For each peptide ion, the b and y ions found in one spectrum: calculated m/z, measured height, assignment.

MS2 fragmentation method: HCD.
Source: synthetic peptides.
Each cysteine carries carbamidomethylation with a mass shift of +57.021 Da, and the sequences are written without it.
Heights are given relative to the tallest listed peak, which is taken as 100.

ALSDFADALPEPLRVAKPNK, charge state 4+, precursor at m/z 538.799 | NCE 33
[131.081, 11] = y2 2+; [147.113, 3] = y1; [185.128, 2] = b2; [261.156, 2] = y2; [272.160, 2] = b3
[358.208, 12] = y3; [387.187, 3] = b4; [416.919, 13] = y11 3+; [486.303, 1] = y4; [511.827, 18] = y9 2+
[534.256, 3] = b5; [576.348, 3] = y10 2+; [605.293, 2] = b6; [624.875, 100] = y11 2+; [681.417, 7] = y12 2+
[716.935, 7] = y13 2+; [720.320, 8] = b7; [774.449, 8] = y14 2+; [791.357, 6] = b8; [809.967, 6] = y15 2+
[883.502, 2] = y16 2+; [1022.647, 4] = y9; [1248.742, 2] = y11

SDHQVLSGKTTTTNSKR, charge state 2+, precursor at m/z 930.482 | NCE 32
[175.119, 26] = y1; [303.214, 2] = y2; [340.125, 45] = b3; [390.246, 5] = y3; [468.184, 100] = b4
[504.289, 5] = y4; [567.252, 82] = b5; [605.337, 7] = y5; [680.336, 37] = b6; [696.894, 3] = y13 2+
[706.384, 8] = y6; [760.923, 13] = y14 2+; [767.368, 13] = b7; [807.432, 14] = y7; [824.390, 4] = b8
[829.453, 78] = y15 2+; [886.966, 3] = y16 2+; [908.480, 39] = y8; [952.485, 7] = b9; [1036.575, 14] = y9
[1093.596, 42] = y10; [1180.628, 71] = y11; [1293.712, 67] = y12; [1392.781, 35] = y13; [1520.839, 12] = y14
[1685.845, 2] = b16

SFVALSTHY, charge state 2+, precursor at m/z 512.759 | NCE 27
[182.081, 5] = y1; [235.108, 89] = b2; [310.656, 1] = y5 2+; [319.140, 24] = y2; [334.176, 29] = b3
[395.708, 5] = y7 2+; [405.213, 10] = b4; [420.188, 8] = y3; [507.220, 30] = y4; [518.297, 2] = b5
[620.304, 42] = y5; [691.341, 100] = y6; [790.409, 86] = y7; [843.436, 3] = b8

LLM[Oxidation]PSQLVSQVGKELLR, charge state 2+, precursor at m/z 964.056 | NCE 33
[175.119, 18] = y1; [227.175, 23] = b2; [288.203, 6] = y2; [374.211, 18] = b3; [401.287, 4] = y3
[530.330, 5] = y4; [558.296, 8] = b5; [685.412, 6] = y12 2+; [686.354, 6] = b6; [715.446, 21] = y6
[728.928, 4] = y13 2+; [777.454, 100] = y14 2+; [814.515, 14] = y7; [850.972, 38] = y15 2+; [898.507, 5] = b8
[1029.605, 52] = y9; [1113.597, 5] = b10; [1128.674, 40] = y10; [1241.758, 25] = y11; [1369.816, 9] = y12
[1456.848, 5] = y13; [1553.901, 76] = y14

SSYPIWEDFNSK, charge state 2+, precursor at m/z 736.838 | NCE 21
[147.113, 1] = y1; [175.071, 2] = b2; [234.145, 2] = y2; [338.135, 8] = b3; [348.188, 2] = y3
[435.187, 5] = b4; [495.256, 2] = y4; [519.748, 1] = y8 2+; [548.271, 5] = b5; [568.275, 100] = y9 2+
[610.283, 5] = y5; [649.806, 44] = y10 2+; [693.322, 1] = y11 2+; [734.351, 2] = b6; [739.326, 10] = y6
[863.393, 1] = b7; [925.405, 19] = y7; [978.420, 1] = b8; [1038.489, 6] = y8; [1125.489, 1] = b9
[1135.542, 46] = y9; [1239.532, 1] = b10; [1298.605, 2] = y10; [1326.564, 1] = b11

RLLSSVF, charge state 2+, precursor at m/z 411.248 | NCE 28
[166.086, 100] = y1; [265.155, 9] = y2; [270.192, 2] = b2; [383.277, 5] = b3; [470.309, 5] = b4
[557.341, 68] = b5; [656.409, 54] = b6

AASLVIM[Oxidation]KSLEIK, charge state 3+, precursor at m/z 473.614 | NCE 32
[143.081, 100] = b2; [147.113, 55] = y1; [230.114, 18] = b3; [260.197, 84] = y2; [343.198, 2] = b4
[359.229, 2] = y6 2+; [389.239, 12] = y3; [432.747, 30] = y7 2+; [442.266, 2] = b5; [489.289, 65] = y8 2+
[502.324, 12] = y4; [538.823, 81] = y9 2+; [589.356, 45] = y5; [595.365, 25] = y10 2+; [638.881, 83] = y11 2+
[674.399, 22] = y12 2+; [717.451, 50] = y6; [864.486, 51] = y7; [977.570, 51] = y8; [1076.638, 17] = y9
[1189.722, 1] = y10